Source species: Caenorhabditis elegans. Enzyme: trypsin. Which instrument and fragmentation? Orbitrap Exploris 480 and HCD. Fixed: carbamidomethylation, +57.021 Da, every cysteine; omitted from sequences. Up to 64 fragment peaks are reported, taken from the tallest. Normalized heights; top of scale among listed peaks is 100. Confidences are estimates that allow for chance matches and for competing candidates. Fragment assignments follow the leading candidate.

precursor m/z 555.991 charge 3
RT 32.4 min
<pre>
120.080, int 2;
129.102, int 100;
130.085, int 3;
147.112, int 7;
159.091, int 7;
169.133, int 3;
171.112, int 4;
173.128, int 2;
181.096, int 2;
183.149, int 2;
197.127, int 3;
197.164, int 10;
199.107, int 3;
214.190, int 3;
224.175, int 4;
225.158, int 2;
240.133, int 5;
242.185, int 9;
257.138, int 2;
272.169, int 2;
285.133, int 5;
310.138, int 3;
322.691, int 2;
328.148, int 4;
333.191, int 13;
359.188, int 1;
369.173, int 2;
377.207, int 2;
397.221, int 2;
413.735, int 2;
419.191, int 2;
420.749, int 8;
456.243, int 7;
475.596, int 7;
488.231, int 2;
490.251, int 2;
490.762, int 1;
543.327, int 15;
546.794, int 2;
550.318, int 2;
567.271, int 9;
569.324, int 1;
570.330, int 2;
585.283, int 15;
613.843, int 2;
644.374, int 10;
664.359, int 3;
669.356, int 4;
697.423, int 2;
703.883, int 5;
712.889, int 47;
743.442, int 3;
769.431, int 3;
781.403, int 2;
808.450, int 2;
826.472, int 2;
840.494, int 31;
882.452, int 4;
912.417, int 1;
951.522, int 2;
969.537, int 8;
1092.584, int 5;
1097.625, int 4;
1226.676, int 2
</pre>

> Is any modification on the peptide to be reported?
The answer is no.

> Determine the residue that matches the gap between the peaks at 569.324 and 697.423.
That is a gap of 128.099, so it matches lysine (K) (residue mass 128.095).

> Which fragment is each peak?
y_1	147.112
y_2	333.191
y_4	543.327
y_4^2	272.169
y_5	644.374
y_5^2	322.691
y_6	743.442
y_7	840.494
y_7^2	420.749
y_8	969.537
y_9	1097.625
y_10	1226.676
y_10^2	613.843
y_11^2	664.359
y_12^2	712.889
y_12^3	475.596
y_13^2	769.431
b_2	242.185
b_5	569.324
b_6	697.423
b_7^2	413.735
y_1-H2O	129.102
y_1-NH3	130.085
y_8-H2O	951.522
y_12-H2O^2	703.883
b_2-H2O	224.175
b_2-NH3	225.158
b_7-H2O	808.450
a_2	214.190
precursor-NH3^3	550.318
internal PV-CO	169.133
internal PT-CO	171.112
internal PT-H2O	181.096
internal PV	197.127
internal PT	199.107
internal PTE-H2O	310.138
internal PTE	328.148
internal PIW	397.221
internal PTEK	456.243
internal TEKE	488.231
internal PTEKE	585.283
imm(W)	159.091

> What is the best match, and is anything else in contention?
KIPTEKEPVTPIWK, probability 0.99